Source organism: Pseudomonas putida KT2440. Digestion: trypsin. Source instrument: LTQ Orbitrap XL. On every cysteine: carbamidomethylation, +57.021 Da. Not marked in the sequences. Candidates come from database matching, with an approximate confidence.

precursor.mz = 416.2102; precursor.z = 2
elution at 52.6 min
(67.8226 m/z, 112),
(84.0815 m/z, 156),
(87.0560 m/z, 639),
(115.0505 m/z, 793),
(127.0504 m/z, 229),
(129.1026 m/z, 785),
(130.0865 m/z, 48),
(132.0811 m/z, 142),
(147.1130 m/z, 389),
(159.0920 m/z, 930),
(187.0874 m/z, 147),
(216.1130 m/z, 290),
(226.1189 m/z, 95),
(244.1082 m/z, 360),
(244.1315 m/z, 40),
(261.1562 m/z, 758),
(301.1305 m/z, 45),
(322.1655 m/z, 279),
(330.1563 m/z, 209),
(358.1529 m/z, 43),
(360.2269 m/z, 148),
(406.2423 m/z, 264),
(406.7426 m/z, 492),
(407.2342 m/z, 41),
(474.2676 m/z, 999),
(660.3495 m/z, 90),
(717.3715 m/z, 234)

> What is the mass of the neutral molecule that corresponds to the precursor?
Subtract 1.00728 from the m/z and multiply the result by 2: 830.406 Da.

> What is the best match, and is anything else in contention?
1. GGGWNVNK - 0.99

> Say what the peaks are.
{"immonium K-NH3": 84.0815, "a2": 87.0560, "b2": 115.0505, "y1-H2O": 129.1026, "y1-NH3": 130.0865, "y1": 147.1130, "immonium W": 159.0920, "int GW-CO": 216.1130, "int GW": 244.1082, "y2-NH3": 244.1315, "y2": 261.1562, "int WN": 301.1305, "y5-NH3(2+)": 322.1655, "a4": 330.1563, "b4": 358.1529, "y3": 360.2269, "y4": 474.2676, "y5": 660.3495, "y6": 717.3715}

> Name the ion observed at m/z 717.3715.
At m/z 717.3715: y6, corresponding to the last 6 residues (GWNVNK), charge 1+.

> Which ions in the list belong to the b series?
b2 and b4.